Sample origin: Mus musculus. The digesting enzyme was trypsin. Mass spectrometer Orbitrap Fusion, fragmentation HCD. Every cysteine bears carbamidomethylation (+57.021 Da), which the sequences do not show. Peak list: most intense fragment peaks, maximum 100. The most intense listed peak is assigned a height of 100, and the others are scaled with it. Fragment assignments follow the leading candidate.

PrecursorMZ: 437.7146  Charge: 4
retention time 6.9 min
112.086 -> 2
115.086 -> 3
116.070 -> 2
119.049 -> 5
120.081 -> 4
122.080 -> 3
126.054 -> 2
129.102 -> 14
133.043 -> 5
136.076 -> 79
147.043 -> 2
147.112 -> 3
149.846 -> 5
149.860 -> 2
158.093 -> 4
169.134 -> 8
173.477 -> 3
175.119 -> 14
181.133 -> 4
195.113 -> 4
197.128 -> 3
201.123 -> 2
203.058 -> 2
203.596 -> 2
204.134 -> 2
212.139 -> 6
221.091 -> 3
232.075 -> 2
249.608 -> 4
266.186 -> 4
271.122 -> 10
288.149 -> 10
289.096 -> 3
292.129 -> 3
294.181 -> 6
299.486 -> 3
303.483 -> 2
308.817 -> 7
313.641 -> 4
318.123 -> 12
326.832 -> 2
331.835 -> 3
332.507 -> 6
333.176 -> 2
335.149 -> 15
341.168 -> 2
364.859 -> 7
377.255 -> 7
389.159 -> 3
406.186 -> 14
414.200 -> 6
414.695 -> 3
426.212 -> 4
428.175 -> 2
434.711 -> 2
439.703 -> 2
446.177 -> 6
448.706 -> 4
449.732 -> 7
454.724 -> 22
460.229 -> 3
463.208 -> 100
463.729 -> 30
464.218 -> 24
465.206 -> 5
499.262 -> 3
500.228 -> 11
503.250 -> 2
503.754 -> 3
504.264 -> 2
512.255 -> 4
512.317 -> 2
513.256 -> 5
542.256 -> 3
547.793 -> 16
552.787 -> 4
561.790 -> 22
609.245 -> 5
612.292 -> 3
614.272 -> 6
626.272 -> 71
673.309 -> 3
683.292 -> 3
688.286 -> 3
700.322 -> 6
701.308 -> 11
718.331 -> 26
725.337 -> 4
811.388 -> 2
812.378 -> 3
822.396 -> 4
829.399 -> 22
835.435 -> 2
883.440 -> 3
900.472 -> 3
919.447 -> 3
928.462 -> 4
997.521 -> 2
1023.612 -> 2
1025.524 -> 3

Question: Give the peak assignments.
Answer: y1+ at 175.119 | y2+ at 335.149 | y3+ at 406.186 | y3++ at 203.596 | y4+ at 463.208 | y5+ at 626.272 | y5++ at 313.641 | y6+ at 725.337 | y7+ at 822.396 | y8+ at 919.447 | y8++ at 460.229 | b2+ at 288.149 | b4+ at 500.228 | b5+ at 614.272 | b6+ at 701.308 | b7+ at 829.399 | b8++ at 463.729 | b9++ at 512.255 | b10++ at 561.790 | y1-NH3+ at 158.093 | y2-NH3+ at 318.123 | y3-NH3+ at 389.159 | y4-NH3+ at 446.177 | y5-NH3+ at 609.245 | b2-NH3+ at 271.122 | b6-H2O+ at 683.292 | b7-H2O+ at 811.388 | b7-NH3+ at 812.378 | b8-H2O++ at 454.724 | b9-H2O++ at 503.250 | b10-H2O++ at 552.787 | a6+ at 673.309 | internal PV-CO at 169.134 | internal PP at 195.113 | internal PV at 197.128 | internal YG at 221.091 | internal AC at 232.075 | internal GAC at 289.096 | internal YGA at 292.129 | internal PPV at 294.181 | internal PDNSK at 542.256 | imm R-NH3 at 112.086 | imm C(cam) at 133.043 | imm Y at 136.076 | b9-H2O++ iso1 at 503.754

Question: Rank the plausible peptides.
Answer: MRPDNSKPPVYGACR
Match confidence: almost certain

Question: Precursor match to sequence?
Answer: Error -0.1 ppm vs. calculated m/z 437.7146.

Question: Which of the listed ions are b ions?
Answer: b2, b4, b5, b6, b7, b8, b9 and b10.

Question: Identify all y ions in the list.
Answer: y1, y2, y3, y4, y5, y6, y7 and y8.